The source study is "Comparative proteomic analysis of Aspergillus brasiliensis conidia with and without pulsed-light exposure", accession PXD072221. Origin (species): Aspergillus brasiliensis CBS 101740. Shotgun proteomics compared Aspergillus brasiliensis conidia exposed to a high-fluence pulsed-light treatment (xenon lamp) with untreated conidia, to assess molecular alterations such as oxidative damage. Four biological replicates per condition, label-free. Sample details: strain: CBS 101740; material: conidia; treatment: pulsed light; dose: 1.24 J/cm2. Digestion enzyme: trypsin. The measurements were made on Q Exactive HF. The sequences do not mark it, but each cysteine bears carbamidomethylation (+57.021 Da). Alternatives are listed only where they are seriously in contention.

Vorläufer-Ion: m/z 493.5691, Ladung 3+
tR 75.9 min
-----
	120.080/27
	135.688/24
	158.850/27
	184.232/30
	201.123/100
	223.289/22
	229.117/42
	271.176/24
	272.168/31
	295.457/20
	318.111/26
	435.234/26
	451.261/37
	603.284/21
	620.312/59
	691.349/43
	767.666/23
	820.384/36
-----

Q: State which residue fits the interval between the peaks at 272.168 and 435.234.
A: The difference is 163.066, which corresponds to tyrosine (Y), residue mass 163.063.

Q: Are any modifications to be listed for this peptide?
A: None to report.

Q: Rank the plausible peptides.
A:
1. DLMDAIEAGQYPR: firm

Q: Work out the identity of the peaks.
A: 201.123 a2, 229.117 b2, 272.168 y2, 318.111 int MDA, 435.234 y3, 603.284 y5-17, 620.312 y5, 691.349 y6, 820.384 y7

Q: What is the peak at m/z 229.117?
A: Ion: b2. m/z: 229.117. Corresponds to the first 2 residues (DL), charge 1+.

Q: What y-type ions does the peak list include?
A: y2, y3, y5, y6 and y7.